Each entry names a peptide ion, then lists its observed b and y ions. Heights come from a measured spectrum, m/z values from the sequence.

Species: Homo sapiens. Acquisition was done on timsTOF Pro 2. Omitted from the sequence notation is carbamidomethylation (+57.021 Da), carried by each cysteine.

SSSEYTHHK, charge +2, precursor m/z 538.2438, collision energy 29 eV
284.172	100	y2
391.146	29	b4
421.231	35	y3
522.278	34	y4
655.257	24	b6
685.342	54	y5
792.316	43	b7
814.384	25	y6
901.416	40	y7
988.448	11	y8

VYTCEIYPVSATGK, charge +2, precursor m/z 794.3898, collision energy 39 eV
263.139	25	b2
305.182	100	y3
364.187	19	b3
376.219	19	y4
463.251	37	y5
524.217	20	b4
562.320	32	y6
653.260	38	b5
659.372	75	y7
766.344	9	b6
822.436	48	y8
929.407	21	b7
935.520	39	y9
1064.562	9	y10

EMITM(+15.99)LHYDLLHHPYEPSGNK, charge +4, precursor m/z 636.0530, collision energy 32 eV
405.209	51	y4
446.214	62	y8²⁺
502.262	50	y5
639.815	52	y11²⁺
696.357	100	y12²⁺
757.363	30	b12²⁺
835.402	27	y14²⁺
891.421	12	y8
903.932	73	y15²⁺
1263.575	29	b10

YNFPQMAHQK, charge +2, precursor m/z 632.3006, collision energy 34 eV
275.171	67	y2
278.114	79	b2
412.230	73	y3
425.182	51	b3
483.267	43	y4
614.308	16	y5
742.366	19	y6
839.419	100	y7

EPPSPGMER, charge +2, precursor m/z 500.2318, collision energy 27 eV
304.162	41	y2
435.202	22	y3
492.223	22	y4
589.276	100	y5
676.308	10	y6
773.361	87	y7

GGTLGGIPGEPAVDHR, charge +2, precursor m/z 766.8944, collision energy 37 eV
216.098	61	b3
312.178	51	y2
386.203	32	b5
443.225	64	b6
556.309	60	b7
653.362	52	b8
694.363	64	y6
710.383	13	b9
880.427	16	y8
977.480	100	y9
1147.585	29	y11

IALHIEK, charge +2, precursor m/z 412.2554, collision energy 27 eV
276.155	26	y2
389.239	35	y3
435.271	39	b4
526.298	42	y4
548.355	21	b5
639.382	100	y5
710.420	95	y6

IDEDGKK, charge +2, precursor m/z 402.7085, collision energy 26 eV
229.118	8	b2
275.208	17	y2
332.229	18	y3
447.256	13	y4
473.188	2	b4
576.299	21	y5
658.304	7	b6
691.326	100	y6

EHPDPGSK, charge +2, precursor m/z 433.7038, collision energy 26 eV
234.145	14	y2
267.109	46	b2
291.166	14	y3
388.219	91	y4
479.188	26	b4
503.246	14	y5
576.241	12	b5
600.299	100	y6
633.263	7	b6
720.295	5	b7

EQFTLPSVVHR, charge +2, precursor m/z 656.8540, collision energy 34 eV
258.108	24	b2
312.178	6	y2
405.177	18	b3
506.225	8	b4
510.315	26	y4
597.347	13	y5
694.399	100	y6
716.361	6	b6
807.484	12	y7
908.531	14	y8
1001.530	6	b9
1055.600	32	y9

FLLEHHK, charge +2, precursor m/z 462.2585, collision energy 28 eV
261.160	10	b2
284.172	92	y2
374.244	36	b3
421.231	36	y3
503.286	17	b4
550.273	55	y4
640.345	52	b5
663.357	100	y5
776.441	36	y6
777.404	23	b6

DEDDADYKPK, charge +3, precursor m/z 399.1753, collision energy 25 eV
244.166	100	y2
268.166	71	y4²⁺
325.679	68	y5²⁺
360.104	21	b3
361.198	55	y6²⁺
372.261	55	y3
418.711	46	y7²⁺
475.131	40	b4
476.225	26	y8²⁺
535.324	73	y4
540.746	9	y9²⁺
650.351	46	y5
661.195	21	b6
721.388	71	y6
836.415	11	y7